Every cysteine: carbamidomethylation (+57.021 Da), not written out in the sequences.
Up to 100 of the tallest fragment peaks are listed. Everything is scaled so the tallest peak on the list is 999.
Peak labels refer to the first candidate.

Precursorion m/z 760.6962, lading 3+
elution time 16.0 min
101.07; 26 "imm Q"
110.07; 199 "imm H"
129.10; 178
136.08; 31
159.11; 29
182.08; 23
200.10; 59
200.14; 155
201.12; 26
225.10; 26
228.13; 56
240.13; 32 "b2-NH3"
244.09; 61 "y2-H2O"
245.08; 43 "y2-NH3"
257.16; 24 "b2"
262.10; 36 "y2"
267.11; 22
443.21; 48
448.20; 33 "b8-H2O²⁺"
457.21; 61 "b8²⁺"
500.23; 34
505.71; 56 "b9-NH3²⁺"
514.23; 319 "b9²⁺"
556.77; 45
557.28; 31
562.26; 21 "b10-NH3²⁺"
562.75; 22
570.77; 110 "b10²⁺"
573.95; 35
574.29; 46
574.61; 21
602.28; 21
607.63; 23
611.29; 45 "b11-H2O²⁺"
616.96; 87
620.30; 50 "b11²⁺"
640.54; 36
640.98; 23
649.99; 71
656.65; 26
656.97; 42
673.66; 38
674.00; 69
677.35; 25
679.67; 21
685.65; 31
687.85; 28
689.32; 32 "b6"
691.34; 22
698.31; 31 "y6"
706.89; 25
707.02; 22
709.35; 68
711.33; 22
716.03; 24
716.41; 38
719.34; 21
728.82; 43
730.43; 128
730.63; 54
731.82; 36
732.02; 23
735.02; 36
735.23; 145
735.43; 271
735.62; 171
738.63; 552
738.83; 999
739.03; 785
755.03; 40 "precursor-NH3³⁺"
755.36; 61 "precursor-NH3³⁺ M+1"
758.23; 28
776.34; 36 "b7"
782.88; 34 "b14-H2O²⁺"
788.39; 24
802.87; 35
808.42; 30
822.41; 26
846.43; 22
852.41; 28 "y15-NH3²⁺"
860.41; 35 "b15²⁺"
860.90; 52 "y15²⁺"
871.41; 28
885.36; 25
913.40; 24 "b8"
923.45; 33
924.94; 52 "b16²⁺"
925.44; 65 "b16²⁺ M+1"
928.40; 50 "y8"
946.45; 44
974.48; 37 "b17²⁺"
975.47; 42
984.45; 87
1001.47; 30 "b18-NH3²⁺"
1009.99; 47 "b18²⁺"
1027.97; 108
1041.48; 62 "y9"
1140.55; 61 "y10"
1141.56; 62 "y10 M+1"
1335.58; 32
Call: KQESSESHNIVITEHEVAQD (99%)
Mods: none
Molecular formula: C94H150N28O38
Monoisotopic mass: 2279.0666 Da
Mass error: +0.1 ppm
Intensity explained: 26%
Bond coverage: 14 of 19
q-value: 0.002
Protein: Semenogelin-2 (SEMG2, Q02383)
Protein positions: 547-566
Precursor neutral mass: 2279.067 Da
Residues whose order the peaks leave open: K1-Q2, E3-S5, T13-E14, Q19-D20

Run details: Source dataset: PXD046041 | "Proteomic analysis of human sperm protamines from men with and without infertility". Sample species: Homo sapiens. The study assesses protamine isoforms and post-translational modifications in human sperm to find how they differ in infertile men with reduced sperm motility or low sperm count. Sperm from fertile normozoospermic men, infertile asthenozoospermic men and infertile oligoasthenoteratozoospermic men were analysed by top-down and bottom-up LC-MS. These bottom-up runs digest gel-isolated protamine bands with trypsin, chymotrypsin or elastase. The sample: material: sperm; extract: acid-extracted protamines, gel bands of protamine 1 and 2. Enzyme: chymotrypsin. The data come from Orbitrap Fusion Lumos.